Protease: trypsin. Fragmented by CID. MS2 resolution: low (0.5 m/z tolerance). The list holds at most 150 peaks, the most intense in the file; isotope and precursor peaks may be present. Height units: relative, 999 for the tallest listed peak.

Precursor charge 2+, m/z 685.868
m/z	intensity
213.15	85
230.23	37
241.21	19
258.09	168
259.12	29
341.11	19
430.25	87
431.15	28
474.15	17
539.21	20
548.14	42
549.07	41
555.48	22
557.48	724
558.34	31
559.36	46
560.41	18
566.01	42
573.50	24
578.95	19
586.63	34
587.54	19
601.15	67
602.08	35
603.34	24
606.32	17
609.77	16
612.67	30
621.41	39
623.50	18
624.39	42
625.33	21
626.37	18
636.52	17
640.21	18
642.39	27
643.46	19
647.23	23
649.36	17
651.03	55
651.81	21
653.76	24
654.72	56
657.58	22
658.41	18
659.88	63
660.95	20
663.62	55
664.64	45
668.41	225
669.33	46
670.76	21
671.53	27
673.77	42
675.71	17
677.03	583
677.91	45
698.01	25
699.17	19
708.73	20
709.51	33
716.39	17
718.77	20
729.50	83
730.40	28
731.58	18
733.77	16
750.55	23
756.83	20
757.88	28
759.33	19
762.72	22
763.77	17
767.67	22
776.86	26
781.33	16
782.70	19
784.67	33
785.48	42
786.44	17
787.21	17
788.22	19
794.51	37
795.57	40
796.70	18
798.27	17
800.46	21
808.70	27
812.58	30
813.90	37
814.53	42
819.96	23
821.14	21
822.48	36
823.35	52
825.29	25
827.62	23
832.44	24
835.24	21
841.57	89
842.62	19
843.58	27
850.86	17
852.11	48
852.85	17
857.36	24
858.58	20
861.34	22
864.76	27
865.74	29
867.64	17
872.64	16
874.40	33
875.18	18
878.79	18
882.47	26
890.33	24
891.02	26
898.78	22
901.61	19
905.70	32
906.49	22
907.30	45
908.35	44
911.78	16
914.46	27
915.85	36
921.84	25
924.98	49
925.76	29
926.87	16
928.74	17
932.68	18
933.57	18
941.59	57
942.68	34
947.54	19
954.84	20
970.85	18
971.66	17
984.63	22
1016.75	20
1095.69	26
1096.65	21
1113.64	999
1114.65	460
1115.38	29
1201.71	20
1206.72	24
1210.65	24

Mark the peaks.
y3	430.25
y4	559.36
y6	729.50
y10	1113.64
y10^2	557.48
b2	258.09
b6	642.39
b8	812.58
b9	941.59
y10-H2O	1095.69
b6-H2O	624.39
b8-H2O	794.51
b11-H2O	1206.72
a2	230.23
precursor-H2O^2	677.03
y3+i	431.15
y4+i	560.41
b6-H2O+i	625.33
y6+i	730.40
b9+i	942.68
y10+i	1114.65

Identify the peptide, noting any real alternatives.
1. (cam)-LSPSSLGLEPWK - good

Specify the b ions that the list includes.
b2, b6, b8 and b9.